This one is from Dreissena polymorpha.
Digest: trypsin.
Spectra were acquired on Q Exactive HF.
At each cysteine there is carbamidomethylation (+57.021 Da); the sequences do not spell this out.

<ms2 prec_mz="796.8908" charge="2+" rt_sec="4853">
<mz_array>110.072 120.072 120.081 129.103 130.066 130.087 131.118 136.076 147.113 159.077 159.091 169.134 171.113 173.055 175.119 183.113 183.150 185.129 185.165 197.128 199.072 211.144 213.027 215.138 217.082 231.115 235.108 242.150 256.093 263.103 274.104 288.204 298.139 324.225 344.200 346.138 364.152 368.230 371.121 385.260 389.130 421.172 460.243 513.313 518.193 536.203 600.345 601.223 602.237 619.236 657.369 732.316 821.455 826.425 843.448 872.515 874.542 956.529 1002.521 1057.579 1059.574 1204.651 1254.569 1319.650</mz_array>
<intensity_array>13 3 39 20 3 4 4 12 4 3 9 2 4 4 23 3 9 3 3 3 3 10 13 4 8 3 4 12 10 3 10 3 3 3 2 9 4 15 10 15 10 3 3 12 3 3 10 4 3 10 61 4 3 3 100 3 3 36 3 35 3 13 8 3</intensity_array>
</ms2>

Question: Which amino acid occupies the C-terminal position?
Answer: Residue: arginine (R).

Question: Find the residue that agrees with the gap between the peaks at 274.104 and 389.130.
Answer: Subtraction gives 115.026, which matches the residue mass of aspartate (D) (115.027).

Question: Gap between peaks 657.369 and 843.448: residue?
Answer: The residue mass of tryptophan (W) is 186.079, which matches the gap of 186.079.

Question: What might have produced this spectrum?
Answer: {"DGTDFTIWGSGAPLR": 0.99}

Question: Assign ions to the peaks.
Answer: y8 (843.448) | y7 (657.369) | Imm-F (120.081) | y9 (956.529) | y10 (1057.579) | y1 (175.119) | y3-NH3 (368.230) | y3 (385.260) | y11 (1204.651) | y5 (513.313) | b3 (274.104) | b3-H2O (256.093) | y6 (600.345) | b6-H2O (619.236) | b4-H2O (371.121) | PL internal (211.144) | b4 (389.130) | Imm-W (159.091) | TDF-H2O internal (346.138) | PL-CO internal (183.150) | TD internal (217.082) | b2 (173.055) | DF-CO internal (235.108) | b7-H2O (732.316) | TDF internal (364.152) | TI internal (215.138) | GTDF internal (421.172) | b5 (536.203) | y8-NH3 (826.425) | TI-H2O internal (197.128) | TD-H2O internal (199.072) | GT internal (159.077) | y2 (288.204) | DF internal (263.103) | b5-H2O (518.193)

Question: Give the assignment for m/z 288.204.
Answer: What appears at m/z 288.204 is y2, namely the last 2 residues (LR), charge 1+.